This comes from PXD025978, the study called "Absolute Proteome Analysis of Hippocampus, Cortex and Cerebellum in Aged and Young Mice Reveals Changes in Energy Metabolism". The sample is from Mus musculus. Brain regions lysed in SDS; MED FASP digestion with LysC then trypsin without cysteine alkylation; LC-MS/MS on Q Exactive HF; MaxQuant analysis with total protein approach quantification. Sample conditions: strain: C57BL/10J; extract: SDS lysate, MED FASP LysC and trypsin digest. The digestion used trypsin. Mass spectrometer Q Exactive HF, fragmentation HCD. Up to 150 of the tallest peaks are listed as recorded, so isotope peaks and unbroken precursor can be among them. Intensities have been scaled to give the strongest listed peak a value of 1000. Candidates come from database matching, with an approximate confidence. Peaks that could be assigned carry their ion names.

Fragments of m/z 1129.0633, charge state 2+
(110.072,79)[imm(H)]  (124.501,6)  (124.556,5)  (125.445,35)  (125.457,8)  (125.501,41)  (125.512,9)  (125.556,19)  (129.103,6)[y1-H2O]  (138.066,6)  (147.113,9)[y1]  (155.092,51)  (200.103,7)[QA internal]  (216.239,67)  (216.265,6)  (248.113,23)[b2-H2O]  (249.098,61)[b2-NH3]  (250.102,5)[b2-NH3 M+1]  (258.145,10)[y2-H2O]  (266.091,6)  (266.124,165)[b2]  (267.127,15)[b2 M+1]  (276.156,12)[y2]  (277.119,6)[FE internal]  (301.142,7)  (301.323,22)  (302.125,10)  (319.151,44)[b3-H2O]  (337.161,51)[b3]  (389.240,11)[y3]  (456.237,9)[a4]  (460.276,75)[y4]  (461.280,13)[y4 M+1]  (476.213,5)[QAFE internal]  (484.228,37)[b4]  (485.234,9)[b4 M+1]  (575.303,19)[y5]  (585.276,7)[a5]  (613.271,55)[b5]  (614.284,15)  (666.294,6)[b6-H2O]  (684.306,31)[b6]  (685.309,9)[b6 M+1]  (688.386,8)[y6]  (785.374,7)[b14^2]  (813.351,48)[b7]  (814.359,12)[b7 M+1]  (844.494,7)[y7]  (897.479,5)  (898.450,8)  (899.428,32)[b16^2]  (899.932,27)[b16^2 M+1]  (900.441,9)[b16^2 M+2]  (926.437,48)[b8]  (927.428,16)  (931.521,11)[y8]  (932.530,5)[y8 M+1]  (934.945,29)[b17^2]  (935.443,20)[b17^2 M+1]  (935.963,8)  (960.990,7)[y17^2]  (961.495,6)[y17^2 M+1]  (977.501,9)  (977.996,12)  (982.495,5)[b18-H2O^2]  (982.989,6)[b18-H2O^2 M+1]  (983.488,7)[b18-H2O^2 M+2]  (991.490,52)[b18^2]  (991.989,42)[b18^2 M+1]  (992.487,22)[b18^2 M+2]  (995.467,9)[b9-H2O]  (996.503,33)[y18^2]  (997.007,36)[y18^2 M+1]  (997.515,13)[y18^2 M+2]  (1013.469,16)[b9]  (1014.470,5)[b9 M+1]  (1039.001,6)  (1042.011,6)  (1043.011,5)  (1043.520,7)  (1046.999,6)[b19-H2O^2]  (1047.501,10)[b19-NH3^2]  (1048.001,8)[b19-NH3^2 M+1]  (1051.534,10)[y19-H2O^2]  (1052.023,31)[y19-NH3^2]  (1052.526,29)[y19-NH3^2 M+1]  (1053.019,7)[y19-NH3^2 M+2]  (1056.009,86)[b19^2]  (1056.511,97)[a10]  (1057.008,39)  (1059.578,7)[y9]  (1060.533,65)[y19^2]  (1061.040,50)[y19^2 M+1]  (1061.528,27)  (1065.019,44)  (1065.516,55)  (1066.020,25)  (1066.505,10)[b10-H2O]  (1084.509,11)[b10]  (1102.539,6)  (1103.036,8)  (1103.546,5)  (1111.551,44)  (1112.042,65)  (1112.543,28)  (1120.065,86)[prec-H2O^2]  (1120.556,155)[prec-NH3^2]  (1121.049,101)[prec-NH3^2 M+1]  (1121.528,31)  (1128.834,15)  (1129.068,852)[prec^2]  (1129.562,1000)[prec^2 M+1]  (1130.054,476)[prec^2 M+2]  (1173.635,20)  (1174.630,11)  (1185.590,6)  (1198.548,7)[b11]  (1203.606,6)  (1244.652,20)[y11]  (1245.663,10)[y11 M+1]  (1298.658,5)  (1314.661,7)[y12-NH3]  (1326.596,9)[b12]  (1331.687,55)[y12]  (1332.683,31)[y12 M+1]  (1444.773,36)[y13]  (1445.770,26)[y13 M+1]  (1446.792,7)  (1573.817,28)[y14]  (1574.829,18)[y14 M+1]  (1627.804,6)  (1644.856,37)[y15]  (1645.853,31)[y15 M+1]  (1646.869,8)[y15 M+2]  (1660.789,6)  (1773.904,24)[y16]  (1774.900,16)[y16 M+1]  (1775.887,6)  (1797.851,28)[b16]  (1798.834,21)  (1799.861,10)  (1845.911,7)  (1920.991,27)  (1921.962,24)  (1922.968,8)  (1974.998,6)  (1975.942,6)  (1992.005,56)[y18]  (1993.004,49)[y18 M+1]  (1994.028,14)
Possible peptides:
1) HQAFEAELSANQSRIDALEK (prob. 99%)
Modifications: none
Formula: C96H153N29O34
Mass error: -0.6 ppm
Share of listed intensity explained: 83%
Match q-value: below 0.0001
Source protein: Spectrin alpha chain, non-erythrocytic 1 (Sptan1, P16546)
Residues: 614-633